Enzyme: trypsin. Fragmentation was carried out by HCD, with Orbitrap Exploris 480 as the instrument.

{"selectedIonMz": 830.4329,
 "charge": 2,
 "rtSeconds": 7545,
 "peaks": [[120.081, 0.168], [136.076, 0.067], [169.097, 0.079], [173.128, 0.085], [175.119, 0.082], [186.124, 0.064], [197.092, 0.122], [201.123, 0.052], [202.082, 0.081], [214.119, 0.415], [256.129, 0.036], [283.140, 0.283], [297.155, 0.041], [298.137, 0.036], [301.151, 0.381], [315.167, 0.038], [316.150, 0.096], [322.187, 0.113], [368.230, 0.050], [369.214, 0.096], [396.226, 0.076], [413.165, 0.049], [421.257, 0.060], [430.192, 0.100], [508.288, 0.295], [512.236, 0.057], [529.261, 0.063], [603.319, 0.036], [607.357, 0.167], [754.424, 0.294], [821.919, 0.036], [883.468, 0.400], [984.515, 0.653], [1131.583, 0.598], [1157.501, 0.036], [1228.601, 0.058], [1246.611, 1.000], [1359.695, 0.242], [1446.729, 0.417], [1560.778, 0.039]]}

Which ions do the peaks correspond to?
y1 = 175.119; y2 = 322.187; y3 = 421.257; y4 = 508.288; y5 = 607.357; y6 = 754.424; y7 = 883.468; y8 = 984.515; y9 = 1131.583; y10 = 1246.611; y11 = 1359.695; y12 = 1446.729; y13 = 1560.778; b2 = 214.119; b3 = 301.151; b5 = 529.261; y10-H2O = 1228.601; b2-NH3 = 197.092; b3-H2O = 283.140; b4-H2O = 396.226; b5-NH3 = 512.236; a2 = 186.124; internal-SL-CO = 173.128; internal-SL = 201.123; internal-NS = 202.082; internal-NSL-H2O = 297.155; internal-NSL = 315.167; internal-SLD = 316.150; internal-NSLD = 430.192; immonium F = 120.081

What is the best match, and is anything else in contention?
VNSLDFTEFVSVFR (prob. 0.90)

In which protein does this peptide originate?
2-oxo-4-hydroxy-4-carboxy-5-ureidoimidazoline decarboxylase (Urad, M0RCU5), residues 6 to 19.

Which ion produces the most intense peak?
The ion at m/z 1246.611 is y10, corresponding to the last 10 residues (DFTEFVSVFR), charge 1+.

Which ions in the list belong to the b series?
b2, b3 and b5.